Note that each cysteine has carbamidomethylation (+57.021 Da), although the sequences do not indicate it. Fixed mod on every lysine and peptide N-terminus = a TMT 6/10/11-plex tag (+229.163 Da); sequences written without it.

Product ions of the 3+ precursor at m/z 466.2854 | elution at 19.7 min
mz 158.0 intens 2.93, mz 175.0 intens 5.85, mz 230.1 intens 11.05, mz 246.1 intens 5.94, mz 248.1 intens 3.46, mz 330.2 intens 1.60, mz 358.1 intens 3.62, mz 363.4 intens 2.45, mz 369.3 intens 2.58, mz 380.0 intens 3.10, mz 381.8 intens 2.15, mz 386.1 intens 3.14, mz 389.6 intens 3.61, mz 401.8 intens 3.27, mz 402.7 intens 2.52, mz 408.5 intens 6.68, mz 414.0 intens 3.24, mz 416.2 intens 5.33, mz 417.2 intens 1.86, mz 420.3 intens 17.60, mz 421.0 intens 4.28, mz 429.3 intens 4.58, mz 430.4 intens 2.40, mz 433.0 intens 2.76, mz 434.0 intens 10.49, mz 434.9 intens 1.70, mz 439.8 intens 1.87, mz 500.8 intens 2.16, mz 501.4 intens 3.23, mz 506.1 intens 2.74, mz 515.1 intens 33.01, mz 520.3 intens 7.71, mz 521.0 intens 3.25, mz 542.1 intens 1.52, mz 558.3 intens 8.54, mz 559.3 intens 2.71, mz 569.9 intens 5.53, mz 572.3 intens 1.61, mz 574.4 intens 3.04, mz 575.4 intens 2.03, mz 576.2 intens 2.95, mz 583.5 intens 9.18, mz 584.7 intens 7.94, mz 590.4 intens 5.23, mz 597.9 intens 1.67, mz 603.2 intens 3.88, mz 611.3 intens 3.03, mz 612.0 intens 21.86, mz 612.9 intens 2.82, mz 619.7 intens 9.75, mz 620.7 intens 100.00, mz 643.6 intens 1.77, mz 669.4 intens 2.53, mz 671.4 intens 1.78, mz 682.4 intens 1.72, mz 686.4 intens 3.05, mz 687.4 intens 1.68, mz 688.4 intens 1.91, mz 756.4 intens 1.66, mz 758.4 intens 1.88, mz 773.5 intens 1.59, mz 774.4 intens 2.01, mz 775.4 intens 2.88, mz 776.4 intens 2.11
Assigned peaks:
175.0: y1 +R
369.3: y3 +HG
420.3: y5(2+) +LK
520.3: y7(2+) +AE
358.1: b1 +Q
429.3: b2 +A
558.3: b3 +E
671.4: b4 +L
515.1: b5(2+) +K
583.5: b6(2+) +H
612.0: b7(2+) +G
559.3: b3 iso1
Peptide call: QAELKHGR [50%] or QAEIKHGR [50%]
Leucine and isoleucine cannot be told apart here.
Observed mass: 1395.834 Da

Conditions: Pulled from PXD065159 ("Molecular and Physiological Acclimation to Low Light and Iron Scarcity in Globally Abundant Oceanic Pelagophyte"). The sample is from Pelagomonas calceolata. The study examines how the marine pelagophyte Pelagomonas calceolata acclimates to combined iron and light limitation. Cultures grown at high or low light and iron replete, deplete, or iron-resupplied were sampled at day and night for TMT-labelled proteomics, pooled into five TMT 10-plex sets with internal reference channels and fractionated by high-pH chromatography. Recorded for this sample: strain: CCMP1756; material: cells; medium: Aquil synthetic seawater; mixed conditions: iron replete, deplete and resupply at high and low light, day and night, plus pooled reference; fraction: 9. Enzyme: trypsin. Spectra were recorded on LTQ Orbitrap Velos using CID fragmentation. MS2 resolution: low (0.5 m/z tolerance).